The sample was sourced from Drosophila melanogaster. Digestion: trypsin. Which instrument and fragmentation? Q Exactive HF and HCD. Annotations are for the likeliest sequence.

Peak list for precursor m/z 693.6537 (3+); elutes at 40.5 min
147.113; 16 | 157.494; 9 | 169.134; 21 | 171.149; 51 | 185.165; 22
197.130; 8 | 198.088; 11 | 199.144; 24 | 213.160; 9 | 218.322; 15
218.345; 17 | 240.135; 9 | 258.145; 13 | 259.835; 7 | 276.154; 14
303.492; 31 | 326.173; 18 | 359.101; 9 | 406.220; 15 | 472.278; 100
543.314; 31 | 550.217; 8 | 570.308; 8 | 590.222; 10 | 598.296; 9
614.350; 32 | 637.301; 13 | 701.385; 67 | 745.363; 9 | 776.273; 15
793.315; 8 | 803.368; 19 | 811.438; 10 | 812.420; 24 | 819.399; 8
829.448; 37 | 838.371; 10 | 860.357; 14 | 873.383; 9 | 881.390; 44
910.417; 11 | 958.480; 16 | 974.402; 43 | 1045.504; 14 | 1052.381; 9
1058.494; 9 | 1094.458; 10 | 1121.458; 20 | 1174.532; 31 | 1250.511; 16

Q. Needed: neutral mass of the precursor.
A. From (m/z − 1.00728) × 3 we get 2077.939 Da.

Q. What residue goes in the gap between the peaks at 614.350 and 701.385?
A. The residue mass of serine (S) is 87.032, which matches the gap of 87.035.

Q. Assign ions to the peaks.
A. y1 (147.113), internal PV-CO (169.134), a2 (171.149), internal PV (197.130), b2 (199.144), internal AAP (240.135), y2-H2O (258.145), y2 (276.154), internal PVE (326.173), y8-H2O^2 (406.220), y4 (472.278), y5 (543.314), b5 (598.296), y6 (614.350), y7 (701.385), y8-H2O (811.438), y8-NH3 (812.420), y8 (829.448), b7 (860.357), y9 (958.480), b8 (974.402), b9 (1121.458), b10 (1250.511)

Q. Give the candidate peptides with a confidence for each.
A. VVFDHM(ox)DNFEQSAAPVEK
Certainty: high, 99%
Lower-ranked matches: none